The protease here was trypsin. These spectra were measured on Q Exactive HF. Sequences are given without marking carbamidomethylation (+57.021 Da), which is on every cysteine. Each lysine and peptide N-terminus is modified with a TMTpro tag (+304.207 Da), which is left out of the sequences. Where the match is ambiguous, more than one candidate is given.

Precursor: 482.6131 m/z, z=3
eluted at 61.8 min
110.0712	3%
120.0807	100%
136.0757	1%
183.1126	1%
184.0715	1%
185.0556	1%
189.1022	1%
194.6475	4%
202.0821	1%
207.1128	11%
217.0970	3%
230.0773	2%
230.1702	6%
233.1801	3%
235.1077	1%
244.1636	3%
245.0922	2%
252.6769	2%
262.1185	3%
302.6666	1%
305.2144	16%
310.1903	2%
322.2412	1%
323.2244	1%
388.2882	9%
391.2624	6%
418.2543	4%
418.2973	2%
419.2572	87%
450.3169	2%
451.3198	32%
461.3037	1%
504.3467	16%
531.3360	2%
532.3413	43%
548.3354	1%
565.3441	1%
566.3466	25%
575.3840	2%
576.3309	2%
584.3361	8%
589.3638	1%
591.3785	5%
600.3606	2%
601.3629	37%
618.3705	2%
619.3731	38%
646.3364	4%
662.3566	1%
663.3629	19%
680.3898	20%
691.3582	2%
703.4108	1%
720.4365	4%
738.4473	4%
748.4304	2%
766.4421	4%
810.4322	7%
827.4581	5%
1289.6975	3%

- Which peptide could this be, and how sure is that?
  NISFNDK, very strong, 99%

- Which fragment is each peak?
  * 120.0807 = immonium F
* 202.0821 = internal ND-CO
* 207.1128 = internal SF-CO
* 217.0970 = internal SF-H2O
* 230.0773 = internal ND
* 235.1077 = internal SF
* 262.1185 = internal FN
* 305.2144 = intact tag
* 391.2624 = a1
* 419.2572 = b1
* 451.3198 = y1
* 504.3467 = a2
* 532.3413 = b2
* 548.3354 = y2-H2O
* 566.3466 = y2
* 591.3785 = a3
* 601.3629 = b3-H2O
* 619.3731 = b3
* 663.3629 = y3-NH3
* 680.3898 = y3
* 738.4473 = a4
* 748.4304 = b4-H2O
* 766.4421 = b4
* 810.4322 = y4-NH3
* 827.4581 = y4

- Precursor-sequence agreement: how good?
  The calculated m/z comes out at 482.6130, for an error of +0.2 ppm.